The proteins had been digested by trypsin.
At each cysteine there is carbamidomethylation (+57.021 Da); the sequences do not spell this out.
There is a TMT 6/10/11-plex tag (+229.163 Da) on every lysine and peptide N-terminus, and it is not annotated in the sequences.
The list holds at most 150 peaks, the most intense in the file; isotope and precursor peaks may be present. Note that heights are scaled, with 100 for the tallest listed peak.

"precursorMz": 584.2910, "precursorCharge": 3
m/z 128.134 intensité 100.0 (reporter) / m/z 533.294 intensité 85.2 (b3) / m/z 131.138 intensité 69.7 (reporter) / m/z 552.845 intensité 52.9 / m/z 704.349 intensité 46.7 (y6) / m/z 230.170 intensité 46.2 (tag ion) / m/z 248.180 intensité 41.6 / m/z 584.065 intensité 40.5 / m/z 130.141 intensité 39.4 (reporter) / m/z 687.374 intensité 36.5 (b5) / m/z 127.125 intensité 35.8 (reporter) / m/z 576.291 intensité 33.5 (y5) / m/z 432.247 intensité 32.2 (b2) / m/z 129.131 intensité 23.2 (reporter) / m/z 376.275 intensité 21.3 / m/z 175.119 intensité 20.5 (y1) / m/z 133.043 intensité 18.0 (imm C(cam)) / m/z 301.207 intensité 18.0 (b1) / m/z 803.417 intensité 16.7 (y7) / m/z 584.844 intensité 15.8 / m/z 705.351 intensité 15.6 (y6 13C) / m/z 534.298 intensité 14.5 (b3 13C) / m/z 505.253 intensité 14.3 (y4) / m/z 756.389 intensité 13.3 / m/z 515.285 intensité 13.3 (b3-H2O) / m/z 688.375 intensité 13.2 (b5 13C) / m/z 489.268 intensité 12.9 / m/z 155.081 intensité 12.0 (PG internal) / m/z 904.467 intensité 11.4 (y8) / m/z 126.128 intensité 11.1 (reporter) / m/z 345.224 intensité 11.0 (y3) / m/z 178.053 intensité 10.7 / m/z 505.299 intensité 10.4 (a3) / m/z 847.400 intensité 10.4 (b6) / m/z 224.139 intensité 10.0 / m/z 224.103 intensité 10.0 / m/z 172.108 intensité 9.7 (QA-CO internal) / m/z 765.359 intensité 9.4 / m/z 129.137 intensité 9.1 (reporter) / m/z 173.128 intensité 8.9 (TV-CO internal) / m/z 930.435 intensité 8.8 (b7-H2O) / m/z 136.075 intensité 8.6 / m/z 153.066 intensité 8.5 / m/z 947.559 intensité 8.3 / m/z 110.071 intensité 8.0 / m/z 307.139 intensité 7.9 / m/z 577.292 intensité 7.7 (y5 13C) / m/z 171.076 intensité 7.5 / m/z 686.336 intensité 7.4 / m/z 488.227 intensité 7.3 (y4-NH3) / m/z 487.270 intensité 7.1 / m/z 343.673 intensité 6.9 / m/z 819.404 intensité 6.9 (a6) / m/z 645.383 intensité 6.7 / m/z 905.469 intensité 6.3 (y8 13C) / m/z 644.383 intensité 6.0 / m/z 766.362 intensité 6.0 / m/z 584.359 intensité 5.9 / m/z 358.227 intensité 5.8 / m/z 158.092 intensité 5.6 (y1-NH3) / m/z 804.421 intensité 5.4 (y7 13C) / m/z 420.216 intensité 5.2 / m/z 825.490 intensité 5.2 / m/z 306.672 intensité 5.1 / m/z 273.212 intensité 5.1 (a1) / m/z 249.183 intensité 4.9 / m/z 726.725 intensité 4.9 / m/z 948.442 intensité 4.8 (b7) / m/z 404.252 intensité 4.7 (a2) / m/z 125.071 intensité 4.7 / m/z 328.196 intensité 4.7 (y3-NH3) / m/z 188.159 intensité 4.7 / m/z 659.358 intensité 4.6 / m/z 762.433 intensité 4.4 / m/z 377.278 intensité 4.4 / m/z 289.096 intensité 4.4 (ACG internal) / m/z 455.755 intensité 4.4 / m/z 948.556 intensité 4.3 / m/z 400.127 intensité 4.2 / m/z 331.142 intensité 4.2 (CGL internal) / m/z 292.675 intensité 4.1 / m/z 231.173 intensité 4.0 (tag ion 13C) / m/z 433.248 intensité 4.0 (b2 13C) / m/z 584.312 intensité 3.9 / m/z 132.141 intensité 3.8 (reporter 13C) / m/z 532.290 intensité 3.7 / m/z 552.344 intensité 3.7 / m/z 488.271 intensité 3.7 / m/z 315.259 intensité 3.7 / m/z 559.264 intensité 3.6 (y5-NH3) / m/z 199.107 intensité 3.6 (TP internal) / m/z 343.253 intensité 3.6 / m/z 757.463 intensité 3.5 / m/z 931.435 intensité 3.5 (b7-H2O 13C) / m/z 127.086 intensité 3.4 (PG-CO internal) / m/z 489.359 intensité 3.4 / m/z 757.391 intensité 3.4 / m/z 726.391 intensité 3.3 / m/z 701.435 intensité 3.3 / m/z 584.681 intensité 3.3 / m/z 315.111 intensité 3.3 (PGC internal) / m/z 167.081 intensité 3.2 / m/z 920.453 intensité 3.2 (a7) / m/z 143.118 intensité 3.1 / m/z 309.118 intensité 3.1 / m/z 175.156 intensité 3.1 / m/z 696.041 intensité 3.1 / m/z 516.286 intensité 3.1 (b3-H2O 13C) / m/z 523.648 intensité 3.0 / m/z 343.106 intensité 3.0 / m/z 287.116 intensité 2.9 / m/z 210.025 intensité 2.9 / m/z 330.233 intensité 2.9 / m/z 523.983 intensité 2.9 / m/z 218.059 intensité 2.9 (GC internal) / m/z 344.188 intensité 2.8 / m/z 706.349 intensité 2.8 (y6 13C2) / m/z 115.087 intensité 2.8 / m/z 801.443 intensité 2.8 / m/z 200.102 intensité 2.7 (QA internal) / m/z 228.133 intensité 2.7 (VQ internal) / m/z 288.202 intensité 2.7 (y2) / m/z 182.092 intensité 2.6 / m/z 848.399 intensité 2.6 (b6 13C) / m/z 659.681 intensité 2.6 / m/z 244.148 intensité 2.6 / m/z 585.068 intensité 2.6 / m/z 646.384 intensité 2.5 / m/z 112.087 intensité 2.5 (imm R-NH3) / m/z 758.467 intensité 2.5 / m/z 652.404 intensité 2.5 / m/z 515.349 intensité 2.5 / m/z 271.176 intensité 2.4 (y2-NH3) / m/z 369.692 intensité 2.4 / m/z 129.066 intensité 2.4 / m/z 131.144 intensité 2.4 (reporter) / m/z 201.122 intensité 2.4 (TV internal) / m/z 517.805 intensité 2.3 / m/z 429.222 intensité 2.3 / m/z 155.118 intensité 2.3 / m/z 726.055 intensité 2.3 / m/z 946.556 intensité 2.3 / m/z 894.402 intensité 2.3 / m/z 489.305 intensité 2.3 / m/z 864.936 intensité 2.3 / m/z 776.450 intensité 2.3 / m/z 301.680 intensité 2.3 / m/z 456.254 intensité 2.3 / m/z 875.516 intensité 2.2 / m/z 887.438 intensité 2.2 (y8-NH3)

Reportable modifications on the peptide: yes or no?
No, none to report.

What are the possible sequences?
AMTPGCTVQACGLR
Certainty: confident
Alternative assignments: none found

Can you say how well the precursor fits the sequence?
The theoretical value, m/z 584.2915, yields a relative error of -0.9 ppm.

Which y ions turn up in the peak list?
y1, y2, y3, y4, y5, y6, y7 and y8.